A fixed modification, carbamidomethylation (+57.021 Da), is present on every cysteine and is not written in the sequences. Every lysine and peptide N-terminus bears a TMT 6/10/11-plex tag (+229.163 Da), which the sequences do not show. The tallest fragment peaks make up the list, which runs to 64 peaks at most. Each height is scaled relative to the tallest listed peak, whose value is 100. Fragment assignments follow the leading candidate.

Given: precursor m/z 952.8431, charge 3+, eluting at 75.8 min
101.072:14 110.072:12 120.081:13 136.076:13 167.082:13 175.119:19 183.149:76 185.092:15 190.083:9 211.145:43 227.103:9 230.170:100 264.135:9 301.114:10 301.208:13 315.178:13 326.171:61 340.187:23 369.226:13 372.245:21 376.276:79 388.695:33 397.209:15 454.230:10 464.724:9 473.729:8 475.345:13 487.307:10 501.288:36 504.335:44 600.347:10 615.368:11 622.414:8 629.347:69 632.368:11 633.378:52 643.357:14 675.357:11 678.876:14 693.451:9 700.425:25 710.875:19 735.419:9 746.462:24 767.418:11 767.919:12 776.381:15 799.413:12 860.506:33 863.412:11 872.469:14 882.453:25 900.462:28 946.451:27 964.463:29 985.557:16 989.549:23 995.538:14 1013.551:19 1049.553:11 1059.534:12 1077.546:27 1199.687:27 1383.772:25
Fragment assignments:
101.072  imm. Q
167.082  internal PS-18
183.149  internal LP-28
185.092  internal PS
211.145  internal LP
230.170  intact tag
301.208  b1
326.171  internal PID
340.187  internal PLE
372.245  b2
376.276  y1
397.209  internal PIDA
454.230  internal PLEN
487.307  y2-17
501.288  b3
504.335  y2
600.347  y8(2+)
615.368  y3-18
629.347  b4
633.378  y3
746.462  y4
776.381  b5
799.413  b6-64
860.506  y5
863.412  b6
900.462  b7-64
946.451  b7-18
964.463  b7
989.549  y6
1013.551  b8-64
1049.553  a8
1059.534  b8-18
1077.546  b8
1199.687  y8
1383.772  y10
Assignment: AAEQM(ox)STLPIDAPSPLENLEQK 0.99
Mods: oxidation on M5
Molecular formula: C118[13C]8H208N28[15N]2O42S
Theoretical neutral mass: 2855.4992 Da
Intensity explained: 72%
Backbone bonds with an ion: 16 of 21
Protein: Microtubule-associated protein 4 (Map4, P27546)
Position in protein: 604-625
Neutral mass: 2855.507 Da
Order not shown by the fragments: P9-A12, P13-S14, P15-L16

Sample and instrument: Sample origin: Mus musculus. Recorded for this sample: material: skeletal muscle. Digested with trypsin. The instrument in this experiment was Q Exactive HF.